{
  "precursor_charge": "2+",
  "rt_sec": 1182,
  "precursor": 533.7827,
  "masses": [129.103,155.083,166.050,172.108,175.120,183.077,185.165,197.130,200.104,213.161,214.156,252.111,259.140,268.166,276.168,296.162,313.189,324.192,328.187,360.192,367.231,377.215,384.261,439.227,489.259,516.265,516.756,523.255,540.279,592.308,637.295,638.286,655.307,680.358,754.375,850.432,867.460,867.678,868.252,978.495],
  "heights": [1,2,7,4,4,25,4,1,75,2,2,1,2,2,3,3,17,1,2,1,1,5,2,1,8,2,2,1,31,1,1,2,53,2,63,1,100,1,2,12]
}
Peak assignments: 175.120 = y1 +R | 276.168 = y2 +T | 377.215 = y3 +T | 540.279 = y4 +Y | 655.307 = y5 +D | 754.375 = y6 +V | 867.460 = y7 +L | 200.104 = b2 +AQ | 313.189 = b3 +L | 259.140 = y2-NH3 | 360.192 = y3-NH3 | 523.255 = y4-NH3 | 637.295 = y5-H2O | 638.286 = y5-NH3 | 850.432 = y7-NH3 | 978.495 = y8-NH3 | 489.259 = y8-H2O++ | 183.077 = b2-NH3 | 296.162 = b3-NH3 | 172.108 = a2 | 185.165 = int(LV-CO) | 213.161 = int(LV) | 328.187 = int(LVD)
Best match: AQLVDYTTR (secure)
Modifications: none | Precursor mass error: +5.0 ppm | Explained intensity: 93% | Cleavages seen: 7 of 8 | Protein: Carbamoyl phosphate synthase large chain (carB, A0A1M6BTE4) | Residues: 799-807 | Neutral mass: 1065.551 Da

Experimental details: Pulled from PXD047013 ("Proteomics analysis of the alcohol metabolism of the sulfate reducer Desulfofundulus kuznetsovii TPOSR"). The sample is from Desulfofundulus sp. TPOSR. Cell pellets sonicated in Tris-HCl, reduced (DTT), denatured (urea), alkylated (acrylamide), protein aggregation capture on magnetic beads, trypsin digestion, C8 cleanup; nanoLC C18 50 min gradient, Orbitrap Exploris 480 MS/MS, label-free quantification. Experimental condition: strain: TPOSR (DSM 110707); genome: GCF_011393055.1; material: cells; treatment: lactate (20 mM) as electron donor; time: mid-exponential phase. Protein cleavage by trypsin. Acquisition: HCD on Orbitrap Exploris 480.